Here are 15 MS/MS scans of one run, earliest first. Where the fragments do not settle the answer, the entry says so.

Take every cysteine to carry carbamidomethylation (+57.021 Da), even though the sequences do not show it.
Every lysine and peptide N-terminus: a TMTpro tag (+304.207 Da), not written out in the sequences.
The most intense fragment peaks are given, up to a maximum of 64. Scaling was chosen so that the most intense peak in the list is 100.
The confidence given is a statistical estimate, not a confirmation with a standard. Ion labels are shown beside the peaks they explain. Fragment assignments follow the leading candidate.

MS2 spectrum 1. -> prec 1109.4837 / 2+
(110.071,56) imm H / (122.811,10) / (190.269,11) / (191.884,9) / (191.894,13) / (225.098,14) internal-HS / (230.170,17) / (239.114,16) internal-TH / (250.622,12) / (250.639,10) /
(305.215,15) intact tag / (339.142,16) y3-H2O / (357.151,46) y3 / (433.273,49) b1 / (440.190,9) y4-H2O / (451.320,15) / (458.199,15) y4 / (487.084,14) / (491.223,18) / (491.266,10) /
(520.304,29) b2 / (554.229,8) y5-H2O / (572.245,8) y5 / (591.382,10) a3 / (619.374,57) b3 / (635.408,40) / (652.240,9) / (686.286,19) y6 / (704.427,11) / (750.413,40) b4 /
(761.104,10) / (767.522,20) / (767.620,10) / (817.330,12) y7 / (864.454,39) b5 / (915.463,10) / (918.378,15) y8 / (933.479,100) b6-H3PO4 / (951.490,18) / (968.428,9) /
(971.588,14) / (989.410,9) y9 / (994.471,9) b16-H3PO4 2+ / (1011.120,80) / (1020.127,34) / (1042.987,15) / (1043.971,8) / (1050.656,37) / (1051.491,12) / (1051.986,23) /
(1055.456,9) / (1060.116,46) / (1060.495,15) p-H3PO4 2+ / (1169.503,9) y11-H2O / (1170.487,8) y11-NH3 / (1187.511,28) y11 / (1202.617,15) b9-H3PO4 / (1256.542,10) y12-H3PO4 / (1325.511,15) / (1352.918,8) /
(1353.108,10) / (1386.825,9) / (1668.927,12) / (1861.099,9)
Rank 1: QSVMNS(ph)PTATMNNTHSN [near certain]
Chemical formula: C79[13C]7H142N25[15N]2O35PS2
Precursor neutral mass: 2216.953 Da
Cleavage: one end was not made by the enzyme

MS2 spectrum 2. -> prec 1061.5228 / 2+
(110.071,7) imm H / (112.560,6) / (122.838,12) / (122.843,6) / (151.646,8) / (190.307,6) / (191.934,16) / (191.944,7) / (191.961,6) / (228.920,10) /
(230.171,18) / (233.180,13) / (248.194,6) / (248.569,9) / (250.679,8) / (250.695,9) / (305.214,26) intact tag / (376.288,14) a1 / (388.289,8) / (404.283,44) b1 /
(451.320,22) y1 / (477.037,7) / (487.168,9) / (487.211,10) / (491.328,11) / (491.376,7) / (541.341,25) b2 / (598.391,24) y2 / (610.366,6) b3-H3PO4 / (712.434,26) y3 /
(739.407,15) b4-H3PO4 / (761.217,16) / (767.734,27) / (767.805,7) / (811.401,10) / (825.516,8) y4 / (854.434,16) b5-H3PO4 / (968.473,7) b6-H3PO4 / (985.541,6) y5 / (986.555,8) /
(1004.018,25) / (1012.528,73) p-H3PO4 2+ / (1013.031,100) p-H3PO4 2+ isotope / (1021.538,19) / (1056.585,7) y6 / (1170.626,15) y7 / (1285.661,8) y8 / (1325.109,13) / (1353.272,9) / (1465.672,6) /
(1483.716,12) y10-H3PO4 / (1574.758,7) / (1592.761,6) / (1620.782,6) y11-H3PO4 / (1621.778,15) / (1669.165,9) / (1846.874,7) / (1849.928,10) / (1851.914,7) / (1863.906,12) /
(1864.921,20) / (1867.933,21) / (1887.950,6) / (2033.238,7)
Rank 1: VHS(ph)EN(deam)NACINFK [very likely]
Chemical formula: C76[13C]14H143N20[15N]4O30PS
Precursor neutral mass: 2121.031 Da

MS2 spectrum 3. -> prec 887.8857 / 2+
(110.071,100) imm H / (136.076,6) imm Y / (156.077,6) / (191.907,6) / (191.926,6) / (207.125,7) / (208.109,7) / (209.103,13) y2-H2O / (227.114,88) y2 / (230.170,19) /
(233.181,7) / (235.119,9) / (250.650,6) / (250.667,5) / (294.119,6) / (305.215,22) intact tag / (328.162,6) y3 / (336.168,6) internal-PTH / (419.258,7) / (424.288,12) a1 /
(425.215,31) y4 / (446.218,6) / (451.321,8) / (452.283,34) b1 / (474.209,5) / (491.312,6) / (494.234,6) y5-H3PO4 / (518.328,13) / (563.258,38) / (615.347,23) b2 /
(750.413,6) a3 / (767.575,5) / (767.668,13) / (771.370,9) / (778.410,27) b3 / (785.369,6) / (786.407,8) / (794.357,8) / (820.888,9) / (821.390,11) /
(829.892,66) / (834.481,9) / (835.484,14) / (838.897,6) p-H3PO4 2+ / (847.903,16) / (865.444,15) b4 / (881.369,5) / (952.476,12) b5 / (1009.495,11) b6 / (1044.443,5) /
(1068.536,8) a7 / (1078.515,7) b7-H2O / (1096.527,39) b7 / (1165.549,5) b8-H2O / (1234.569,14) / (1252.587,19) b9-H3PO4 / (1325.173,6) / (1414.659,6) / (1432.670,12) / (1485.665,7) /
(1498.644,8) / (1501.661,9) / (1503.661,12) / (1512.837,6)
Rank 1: FYYSSGSSS(ph)PTHA [very likely]
Chemical formula: C70[13C]7H109N16[15N]2O28P
Precursor neutral mass: 1773.757 Da
Cleavage: one end was not made by the enzyme

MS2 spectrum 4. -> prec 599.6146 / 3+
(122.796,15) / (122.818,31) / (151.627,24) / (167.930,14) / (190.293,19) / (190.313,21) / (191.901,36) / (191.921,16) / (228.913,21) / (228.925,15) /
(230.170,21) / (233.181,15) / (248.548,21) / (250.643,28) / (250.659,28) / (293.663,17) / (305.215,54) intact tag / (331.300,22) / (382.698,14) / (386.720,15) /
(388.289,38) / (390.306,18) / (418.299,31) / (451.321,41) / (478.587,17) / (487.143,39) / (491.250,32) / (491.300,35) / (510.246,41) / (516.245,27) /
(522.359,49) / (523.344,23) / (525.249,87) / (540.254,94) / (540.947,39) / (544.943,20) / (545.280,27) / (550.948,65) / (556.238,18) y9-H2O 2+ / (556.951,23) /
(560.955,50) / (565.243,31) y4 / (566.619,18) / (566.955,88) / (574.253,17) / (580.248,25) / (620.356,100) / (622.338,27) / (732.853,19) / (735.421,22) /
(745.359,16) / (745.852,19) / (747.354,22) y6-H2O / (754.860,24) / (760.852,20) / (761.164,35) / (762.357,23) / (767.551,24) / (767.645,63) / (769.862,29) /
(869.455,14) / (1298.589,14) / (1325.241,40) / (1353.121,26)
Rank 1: AFGSCFGLSECTR via the M+1 peak [toss-up]
Precursor neutral mass: 1795.822 Da (M+1 peak)

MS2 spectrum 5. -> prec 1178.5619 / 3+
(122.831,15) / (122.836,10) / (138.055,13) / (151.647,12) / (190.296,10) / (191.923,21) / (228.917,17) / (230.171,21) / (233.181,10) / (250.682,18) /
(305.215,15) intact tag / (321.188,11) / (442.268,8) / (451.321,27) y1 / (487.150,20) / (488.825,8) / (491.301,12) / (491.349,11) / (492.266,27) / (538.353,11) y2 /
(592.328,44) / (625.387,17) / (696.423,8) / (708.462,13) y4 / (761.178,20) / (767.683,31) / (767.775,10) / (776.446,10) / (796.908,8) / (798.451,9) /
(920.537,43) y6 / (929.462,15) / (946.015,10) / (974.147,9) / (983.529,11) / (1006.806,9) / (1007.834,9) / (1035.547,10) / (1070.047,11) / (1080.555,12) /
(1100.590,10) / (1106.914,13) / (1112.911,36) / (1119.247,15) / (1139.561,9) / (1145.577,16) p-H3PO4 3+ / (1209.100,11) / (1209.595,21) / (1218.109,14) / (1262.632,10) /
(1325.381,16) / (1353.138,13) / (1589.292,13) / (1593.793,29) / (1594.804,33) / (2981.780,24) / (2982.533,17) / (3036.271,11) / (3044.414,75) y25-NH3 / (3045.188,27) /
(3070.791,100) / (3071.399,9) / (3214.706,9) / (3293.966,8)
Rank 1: S(ph)SGLQT(ph)PECLSREGSPIPHDPDLGSK via the M+1 peak [long shot]; or SSGLQT(ph)PECLSREGS(ph)PIPHDPDLGSK via the M+1 peak [long shot]; or S(ph)S(ph)GLQTPECLSREGSPIPHDPDLGSK via the M+1 peak [long shot]; or S(ph)SGLQTPECLSREGS(ph)PIPHDPDLGSK via the M+1 peak [long shot]
Positional isomers that this scan does not fully resolve.
Precursor neutral mass: 3532.664 Da (M+1 peak)

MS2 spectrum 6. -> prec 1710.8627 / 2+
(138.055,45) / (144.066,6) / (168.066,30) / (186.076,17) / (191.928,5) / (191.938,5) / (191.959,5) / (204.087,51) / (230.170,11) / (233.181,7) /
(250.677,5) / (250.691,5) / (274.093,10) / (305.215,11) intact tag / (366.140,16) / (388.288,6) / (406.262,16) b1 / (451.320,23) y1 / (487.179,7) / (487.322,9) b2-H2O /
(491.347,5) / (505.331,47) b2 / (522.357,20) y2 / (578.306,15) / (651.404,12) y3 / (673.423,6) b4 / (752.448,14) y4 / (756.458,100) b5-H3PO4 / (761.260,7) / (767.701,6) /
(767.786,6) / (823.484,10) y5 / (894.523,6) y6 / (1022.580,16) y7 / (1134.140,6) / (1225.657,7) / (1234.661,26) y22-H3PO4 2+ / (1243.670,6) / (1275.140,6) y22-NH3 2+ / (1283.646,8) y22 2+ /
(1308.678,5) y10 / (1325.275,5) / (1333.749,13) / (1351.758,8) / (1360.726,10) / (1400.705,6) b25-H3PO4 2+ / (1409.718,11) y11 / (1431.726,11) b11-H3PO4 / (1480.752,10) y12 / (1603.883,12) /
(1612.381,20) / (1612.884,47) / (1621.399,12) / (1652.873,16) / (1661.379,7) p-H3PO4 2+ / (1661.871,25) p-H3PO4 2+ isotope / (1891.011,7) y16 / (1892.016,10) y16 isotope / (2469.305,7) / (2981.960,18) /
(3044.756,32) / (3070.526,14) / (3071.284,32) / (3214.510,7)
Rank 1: TVPAT(ph)PPRTGS(ph)PLTVATGNDQAATEAK via the M+1 peak [likely]; or TVPAT(ph)PPRT(ph)GSPLTVATGNDQAATEAK via the M+1 peak [long shot]
Positional isomers that this scan does not fully resolve.
Precursor neutral mass: 3419.711 Da (M+1 peak)

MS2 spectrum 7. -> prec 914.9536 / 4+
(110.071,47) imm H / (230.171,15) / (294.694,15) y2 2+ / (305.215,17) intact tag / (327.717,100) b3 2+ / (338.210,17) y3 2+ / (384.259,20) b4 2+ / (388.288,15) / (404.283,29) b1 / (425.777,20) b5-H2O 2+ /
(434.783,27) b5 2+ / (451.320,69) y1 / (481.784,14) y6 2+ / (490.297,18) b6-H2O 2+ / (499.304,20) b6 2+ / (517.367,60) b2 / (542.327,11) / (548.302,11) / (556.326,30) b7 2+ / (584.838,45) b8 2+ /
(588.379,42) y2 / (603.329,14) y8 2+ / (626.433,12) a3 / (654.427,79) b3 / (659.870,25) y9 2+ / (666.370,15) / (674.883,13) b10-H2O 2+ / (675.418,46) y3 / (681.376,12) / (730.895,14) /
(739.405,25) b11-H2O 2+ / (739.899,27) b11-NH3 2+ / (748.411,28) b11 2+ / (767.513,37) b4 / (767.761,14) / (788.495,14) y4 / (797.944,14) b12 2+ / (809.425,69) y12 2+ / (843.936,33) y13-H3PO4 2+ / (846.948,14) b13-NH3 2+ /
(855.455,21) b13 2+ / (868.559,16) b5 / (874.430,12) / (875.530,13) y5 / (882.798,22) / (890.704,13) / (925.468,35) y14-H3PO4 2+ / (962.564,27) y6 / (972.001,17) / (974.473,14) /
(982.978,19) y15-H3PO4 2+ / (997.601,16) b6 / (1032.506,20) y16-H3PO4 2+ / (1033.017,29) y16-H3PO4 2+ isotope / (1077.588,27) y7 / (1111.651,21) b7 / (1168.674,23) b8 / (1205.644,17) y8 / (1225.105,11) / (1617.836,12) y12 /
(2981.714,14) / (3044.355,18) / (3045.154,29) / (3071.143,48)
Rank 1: VLHITENGPTEVDYS(ph)PSDIQDSSLSHK [near certain]
Chemical formula: C143[13C]14H249N36[15N]4O57P
Precursor neutral mass: 3655.785 Da
Cleavage: one end was not made by the enzyme

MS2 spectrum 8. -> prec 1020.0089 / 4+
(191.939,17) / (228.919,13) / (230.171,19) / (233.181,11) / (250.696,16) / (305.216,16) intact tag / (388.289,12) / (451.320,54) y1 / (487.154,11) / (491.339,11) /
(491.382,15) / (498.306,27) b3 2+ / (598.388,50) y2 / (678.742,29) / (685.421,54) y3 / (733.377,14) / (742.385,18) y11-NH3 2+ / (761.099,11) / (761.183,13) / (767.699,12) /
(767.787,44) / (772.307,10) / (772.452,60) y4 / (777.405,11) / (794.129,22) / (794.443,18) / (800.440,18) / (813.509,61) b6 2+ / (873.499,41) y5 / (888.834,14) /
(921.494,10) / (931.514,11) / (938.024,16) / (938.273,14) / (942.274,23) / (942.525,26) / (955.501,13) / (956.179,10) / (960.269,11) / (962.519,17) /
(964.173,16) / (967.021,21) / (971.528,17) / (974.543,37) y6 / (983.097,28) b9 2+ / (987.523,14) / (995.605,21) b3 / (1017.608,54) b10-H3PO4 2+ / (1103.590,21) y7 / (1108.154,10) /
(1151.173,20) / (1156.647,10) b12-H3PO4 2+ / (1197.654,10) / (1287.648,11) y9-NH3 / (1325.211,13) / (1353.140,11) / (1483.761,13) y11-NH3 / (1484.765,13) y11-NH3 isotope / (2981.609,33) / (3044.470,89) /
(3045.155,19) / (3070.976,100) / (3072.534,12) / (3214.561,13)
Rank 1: EKEPTKPLES(ph)PT(ph)S(ph)PVSNETTSSFK [likely]; or EKEPTKPLES(ph)PTS(ph)PVS(ph)NETTSSFK [long shot]; or EKEPTKPLES(ph)PT(ph)SPVS(ph)NETTSSFK [long shot]
Positional isomers that this scan does not fully resolve.
Precursor neutral mass: 4076.006 Da

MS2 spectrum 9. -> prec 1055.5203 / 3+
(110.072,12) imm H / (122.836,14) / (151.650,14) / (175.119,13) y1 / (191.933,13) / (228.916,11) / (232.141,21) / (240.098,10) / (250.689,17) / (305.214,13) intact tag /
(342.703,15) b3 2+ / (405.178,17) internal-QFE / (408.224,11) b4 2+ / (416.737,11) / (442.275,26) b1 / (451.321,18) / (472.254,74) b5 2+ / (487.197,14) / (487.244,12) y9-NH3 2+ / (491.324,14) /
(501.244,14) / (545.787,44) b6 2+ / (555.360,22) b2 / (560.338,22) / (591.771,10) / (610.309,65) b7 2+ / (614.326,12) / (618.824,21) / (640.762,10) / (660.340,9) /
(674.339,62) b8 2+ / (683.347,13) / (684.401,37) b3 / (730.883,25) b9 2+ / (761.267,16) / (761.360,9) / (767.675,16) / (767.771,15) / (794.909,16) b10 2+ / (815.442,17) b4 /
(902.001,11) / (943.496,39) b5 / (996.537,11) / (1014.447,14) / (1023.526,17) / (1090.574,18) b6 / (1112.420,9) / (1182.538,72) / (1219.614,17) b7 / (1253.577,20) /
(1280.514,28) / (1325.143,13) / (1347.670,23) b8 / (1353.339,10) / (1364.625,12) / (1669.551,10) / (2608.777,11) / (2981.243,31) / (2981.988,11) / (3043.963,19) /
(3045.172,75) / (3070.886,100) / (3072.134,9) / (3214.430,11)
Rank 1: HLEMQFEQLQQAPASEDSLSAEGRR via the M+3 peak [likely]; or HLEMQFEQLQQ(deam)APASEDSLSAEGRR via the M+2 peak [long shot]
Deamidation and a 13C precursor both add about 1 Da.
Precursor neutral mass: 3163.539 Da (M+3 peak)

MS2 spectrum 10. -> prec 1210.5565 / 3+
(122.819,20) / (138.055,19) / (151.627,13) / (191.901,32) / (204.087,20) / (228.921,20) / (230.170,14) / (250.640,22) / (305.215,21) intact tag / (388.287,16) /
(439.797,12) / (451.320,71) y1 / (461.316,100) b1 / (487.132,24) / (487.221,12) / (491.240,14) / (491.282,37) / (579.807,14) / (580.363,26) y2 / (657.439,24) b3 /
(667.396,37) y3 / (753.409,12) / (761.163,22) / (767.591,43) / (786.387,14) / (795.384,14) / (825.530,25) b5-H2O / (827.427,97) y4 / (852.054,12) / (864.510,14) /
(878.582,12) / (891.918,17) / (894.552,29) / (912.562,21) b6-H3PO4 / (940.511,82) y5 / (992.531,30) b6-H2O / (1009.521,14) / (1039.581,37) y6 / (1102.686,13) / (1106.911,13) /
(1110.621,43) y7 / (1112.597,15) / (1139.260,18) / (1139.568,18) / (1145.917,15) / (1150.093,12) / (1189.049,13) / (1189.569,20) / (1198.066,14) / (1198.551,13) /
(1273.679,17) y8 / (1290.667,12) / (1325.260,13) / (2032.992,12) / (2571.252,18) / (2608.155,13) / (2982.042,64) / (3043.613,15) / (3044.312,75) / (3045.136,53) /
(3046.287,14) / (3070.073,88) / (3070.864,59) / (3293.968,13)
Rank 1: RPVSVS(ph)PSS(ph)SQEIS(ph)ENQYAVICSEK [long shot]; or RPVSVS(ph)PS(ph)SSQEIS(ph)ENQYAVICSEK [long shot]; or RPVSVS(ph)PSSS(ph)QEIS(ph)ENQYAVICSEK [long shot]; or RPVSVS(ph)PSS(ph)S(ph)QEISENQYAVICSEK [long shot]
Positional isomers that this scan does not fully resolve.
Precursor neutral mass: 3628.648 Da

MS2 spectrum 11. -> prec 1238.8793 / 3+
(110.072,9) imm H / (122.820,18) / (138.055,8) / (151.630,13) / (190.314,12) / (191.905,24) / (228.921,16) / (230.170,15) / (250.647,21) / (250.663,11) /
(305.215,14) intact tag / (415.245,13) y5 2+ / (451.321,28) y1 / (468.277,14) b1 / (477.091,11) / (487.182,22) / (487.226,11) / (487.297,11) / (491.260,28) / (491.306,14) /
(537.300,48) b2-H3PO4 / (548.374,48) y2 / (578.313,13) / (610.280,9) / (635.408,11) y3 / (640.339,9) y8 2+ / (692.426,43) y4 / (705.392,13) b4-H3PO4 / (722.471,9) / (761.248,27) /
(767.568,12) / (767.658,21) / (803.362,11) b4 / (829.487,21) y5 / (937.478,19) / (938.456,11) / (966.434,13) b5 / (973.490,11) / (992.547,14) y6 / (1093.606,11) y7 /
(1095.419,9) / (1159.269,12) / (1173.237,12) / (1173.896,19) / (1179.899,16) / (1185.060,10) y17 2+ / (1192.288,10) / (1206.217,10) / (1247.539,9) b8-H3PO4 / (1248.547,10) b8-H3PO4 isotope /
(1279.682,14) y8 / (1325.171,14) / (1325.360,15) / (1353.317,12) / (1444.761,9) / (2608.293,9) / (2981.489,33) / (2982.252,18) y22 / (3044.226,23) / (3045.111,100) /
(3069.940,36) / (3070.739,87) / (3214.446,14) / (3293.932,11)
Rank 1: YS(ph)PAYS(ph)PDPYYASESEYWTYHGSPK via the M+1 peak [near certain]
Chemical formula: C154[13C]14H229N31[15N]4O56P2
Precursor neutral mass: 3713.616 Da (M+1 peak)

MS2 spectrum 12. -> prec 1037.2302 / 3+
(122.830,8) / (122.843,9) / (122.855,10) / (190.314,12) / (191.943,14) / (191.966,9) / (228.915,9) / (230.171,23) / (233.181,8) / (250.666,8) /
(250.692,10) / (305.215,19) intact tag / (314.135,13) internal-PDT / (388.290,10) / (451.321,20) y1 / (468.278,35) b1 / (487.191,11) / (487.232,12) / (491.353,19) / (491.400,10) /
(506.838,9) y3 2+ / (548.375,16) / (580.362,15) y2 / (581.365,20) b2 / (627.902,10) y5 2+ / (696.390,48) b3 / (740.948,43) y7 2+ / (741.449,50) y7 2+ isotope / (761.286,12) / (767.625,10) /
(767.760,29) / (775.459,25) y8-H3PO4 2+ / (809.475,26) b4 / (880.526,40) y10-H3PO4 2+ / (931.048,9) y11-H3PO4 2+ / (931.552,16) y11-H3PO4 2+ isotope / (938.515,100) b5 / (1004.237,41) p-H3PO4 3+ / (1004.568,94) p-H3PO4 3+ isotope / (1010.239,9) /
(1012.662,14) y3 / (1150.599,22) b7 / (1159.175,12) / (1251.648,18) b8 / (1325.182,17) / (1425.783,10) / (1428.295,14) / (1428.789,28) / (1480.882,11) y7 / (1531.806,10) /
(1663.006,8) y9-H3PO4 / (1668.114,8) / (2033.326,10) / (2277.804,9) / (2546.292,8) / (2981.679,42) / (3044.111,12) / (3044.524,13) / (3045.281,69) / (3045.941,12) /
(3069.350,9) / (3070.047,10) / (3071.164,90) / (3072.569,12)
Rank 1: YIDLEPDTPLS(ph)PEELKEK via the M+1 peak [near certain]
Chemical formula: C119[13C]21H226N23[15N]6O46P
Precursor neutral mass: 3108.669 Da (M+1 peak)

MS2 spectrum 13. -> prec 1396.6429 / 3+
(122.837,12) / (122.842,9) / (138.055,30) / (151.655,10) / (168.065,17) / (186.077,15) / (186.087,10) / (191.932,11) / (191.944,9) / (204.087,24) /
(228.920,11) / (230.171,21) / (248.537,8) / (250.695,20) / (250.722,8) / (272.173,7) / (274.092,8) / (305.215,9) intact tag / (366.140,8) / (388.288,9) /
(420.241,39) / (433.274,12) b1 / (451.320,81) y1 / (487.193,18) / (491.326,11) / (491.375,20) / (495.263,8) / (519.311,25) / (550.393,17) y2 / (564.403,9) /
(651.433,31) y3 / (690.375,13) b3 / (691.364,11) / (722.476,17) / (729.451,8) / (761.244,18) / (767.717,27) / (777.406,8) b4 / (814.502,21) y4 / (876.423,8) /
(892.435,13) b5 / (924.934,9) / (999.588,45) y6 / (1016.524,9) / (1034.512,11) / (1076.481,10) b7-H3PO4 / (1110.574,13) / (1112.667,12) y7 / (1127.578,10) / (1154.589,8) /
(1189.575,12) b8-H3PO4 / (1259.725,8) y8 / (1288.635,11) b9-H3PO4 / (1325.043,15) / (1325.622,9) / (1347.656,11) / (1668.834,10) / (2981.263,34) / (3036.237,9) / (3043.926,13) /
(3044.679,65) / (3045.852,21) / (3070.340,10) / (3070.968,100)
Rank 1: QQESDDS(ph)LVDYGEGGEGQFNEDGSFIGQYTVK via the M+1 peak [likely]; or QQESDDS(ph)LVDYGEGGEGQFN(deam)EDGSFIGQYTVK [long shot]
Deamidation and a 13C precursor both add about 1 Da.
Precursor neutral mass: 4186.907 Da (M+1 peak)

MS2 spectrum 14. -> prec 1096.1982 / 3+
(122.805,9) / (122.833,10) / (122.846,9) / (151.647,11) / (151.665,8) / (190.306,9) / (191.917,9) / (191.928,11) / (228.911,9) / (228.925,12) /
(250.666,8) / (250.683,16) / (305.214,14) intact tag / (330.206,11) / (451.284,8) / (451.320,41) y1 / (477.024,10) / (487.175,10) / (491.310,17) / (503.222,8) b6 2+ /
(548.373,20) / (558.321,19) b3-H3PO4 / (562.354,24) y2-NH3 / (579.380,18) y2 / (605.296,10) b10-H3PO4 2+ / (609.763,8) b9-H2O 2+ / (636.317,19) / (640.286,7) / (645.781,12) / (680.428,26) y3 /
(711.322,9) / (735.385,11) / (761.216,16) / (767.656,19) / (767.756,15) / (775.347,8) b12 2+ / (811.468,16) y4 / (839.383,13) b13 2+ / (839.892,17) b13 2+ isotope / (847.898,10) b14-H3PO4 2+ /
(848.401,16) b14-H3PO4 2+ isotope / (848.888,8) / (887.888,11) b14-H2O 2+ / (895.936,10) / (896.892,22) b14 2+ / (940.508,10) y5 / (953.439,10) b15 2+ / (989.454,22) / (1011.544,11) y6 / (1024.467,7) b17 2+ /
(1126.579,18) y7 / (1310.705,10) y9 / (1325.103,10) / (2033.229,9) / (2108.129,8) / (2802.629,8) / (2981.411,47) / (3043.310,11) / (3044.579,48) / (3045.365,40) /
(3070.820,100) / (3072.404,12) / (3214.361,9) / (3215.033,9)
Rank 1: PSS(ph)PDHGSSAIEQDLAALDAEMTQK [likely]; or PS(ph)SPDHGSSAIEQDLAALDAEMTQK [long shot]
Positional isomers that this scan does not fully resolve.
Precursor neutral mass: 3285.573 Da

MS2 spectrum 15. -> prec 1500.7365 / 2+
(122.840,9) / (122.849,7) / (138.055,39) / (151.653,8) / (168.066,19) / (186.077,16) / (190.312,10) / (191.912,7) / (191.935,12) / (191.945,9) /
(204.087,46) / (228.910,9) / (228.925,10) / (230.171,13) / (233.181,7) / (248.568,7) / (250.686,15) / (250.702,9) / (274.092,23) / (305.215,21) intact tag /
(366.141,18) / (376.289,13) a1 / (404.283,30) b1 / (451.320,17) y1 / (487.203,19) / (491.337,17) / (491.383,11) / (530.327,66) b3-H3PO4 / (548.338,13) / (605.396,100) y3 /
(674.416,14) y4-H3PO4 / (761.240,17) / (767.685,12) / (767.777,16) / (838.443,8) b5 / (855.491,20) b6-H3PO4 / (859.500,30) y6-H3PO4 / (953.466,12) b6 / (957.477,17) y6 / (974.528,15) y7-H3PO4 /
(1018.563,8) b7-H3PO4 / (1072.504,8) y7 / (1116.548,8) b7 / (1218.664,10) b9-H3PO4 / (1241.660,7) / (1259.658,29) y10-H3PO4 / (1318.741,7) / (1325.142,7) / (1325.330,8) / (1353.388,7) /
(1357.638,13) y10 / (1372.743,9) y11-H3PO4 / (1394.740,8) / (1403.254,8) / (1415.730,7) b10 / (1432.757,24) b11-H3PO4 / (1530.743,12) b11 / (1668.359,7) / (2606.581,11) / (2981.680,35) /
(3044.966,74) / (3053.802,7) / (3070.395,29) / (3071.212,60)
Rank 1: VGS(ph)PLDYSLVDLPSTN(deam)GQS(ph)PGK [very likely]
Chemical formula: C113[13C]14H206N26[15N]4O48P2
Precursor neutral mass: 2999.458 Da

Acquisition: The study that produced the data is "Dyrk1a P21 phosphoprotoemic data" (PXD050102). The sample was prepared from Mus musculus. Conditions of this sample: material: whole brain; time: postnatal day 21; extract: phosphopeptide immunoaffinity enrichment. The digestion used trypsin. Fragmentation was carried out by HCD, with Orbitrap Fusion as the instrument.